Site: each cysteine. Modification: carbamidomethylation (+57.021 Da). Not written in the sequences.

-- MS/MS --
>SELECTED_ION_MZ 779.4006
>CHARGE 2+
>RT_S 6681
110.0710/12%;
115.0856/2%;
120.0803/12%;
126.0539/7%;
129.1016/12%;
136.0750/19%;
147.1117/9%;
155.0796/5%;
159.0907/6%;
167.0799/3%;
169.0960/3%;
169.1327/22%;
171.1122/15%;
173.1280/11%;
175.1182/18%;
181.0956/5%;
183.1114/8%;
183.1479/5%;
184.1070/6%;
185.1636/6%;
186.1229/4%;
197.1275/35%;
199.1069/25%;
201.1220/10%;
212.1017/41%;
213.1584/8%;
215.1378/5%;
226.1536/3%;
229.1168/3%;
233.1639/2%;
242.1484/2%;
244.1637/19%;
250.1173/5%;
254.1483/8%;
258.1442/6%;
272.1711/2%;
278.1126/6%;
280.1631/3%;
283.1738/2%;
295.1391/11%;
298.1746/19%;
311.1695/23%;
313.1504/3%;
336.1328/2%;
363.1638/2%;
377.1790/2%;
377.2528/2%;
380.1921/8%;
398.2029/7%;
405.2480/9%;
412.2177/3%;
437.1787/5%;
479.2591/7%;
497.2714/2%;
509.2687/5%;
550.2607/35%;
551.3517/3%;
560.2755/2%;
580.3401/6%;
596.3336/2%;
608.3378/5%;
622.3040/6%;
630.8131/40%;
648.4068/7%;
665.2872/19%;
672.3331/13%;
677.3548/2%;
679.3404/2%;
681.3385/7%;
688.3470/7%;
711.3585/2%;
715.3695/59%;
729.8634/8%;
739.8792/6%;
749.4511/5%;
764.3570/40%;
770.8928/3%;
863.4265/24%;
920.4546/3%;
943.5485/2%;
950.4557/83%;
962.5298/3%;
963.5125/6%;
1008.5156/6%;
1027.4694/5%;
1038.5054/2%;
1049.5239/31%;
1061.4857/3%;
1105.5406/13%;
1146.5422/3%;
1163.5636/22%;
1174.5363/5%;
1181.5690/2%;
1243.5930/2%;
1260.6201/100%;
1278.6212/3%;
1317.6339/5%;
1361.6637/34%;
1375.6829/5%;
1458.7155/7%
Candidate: no reliable match

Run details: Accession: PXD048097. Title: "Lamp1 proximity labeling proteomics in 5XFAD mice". Sample from Mus musculus. The protease used was trypsin. Acquisition details: instrument Q Exactive, fragmentation HCD.